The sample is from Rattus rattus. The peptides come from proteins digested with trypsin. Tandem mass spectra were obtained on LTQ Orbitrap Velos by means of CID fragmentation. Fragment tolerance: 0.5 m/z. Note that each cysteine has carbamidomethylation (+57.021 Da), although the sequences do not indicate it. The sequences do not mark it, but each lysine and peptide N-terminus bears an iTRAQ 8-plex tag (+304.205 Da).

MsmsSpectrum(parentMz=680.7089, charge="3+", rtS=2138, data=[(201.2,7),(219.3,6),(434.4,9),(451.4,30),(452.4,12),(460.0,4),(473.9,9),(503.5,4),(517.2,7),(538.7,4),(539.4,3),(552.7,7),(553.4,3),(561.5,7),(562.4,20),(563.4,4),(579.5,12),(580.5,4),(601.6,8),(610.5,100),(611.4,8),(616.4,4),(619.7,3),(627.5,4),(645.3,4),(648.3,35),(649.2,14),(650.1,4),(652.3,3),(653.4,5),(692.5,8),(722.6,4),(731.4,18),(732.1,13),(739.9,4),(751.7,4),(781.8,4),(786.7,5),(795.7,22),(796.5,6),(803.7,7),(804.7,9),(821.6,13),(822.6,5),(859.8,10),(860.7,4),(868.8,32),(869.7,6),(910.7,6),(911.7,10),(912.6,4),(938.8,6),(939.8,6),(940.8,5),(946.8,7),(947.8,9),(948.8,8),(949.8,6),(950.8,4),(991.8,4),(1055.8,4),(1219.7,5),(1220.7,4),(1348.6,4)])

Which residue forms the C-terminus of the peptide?
That is lysine (K).

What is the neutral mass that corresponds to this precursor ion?
It comes to 2039.105 Da, via (m/z − 1.00728) × 3.

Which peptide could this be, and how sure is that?
ERVQESADELQK
Assignment confidence: confident, 99%

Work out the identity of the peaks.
[(434.4, "b1"), (451.4, "y1"), (452.4, "y1 iso1"), (473.9, "b5^2"), (561.5, "y2-H2O"), (562.4, "y2-NH3 or a2"), (579.5, "y2"), (580.5, "y2 iso1"), (610.5, "b8^2"), (692.5, "y3"), (731.4, "b10^2"), (795.7, "b11^2 or y11-NH3^2"), (821.6, "y4"), (822.6, "y4 iso1"), (1219.7, "b8"), (1220.7, "b8 iso1"), (1348.6, "b9")]

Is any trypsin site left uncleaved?
Missed sites: 1, after R2.

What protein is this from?
ADP-ribosylation factor 5 (Arf5, P84083, Rattus norvegicus), residues 98 to 109.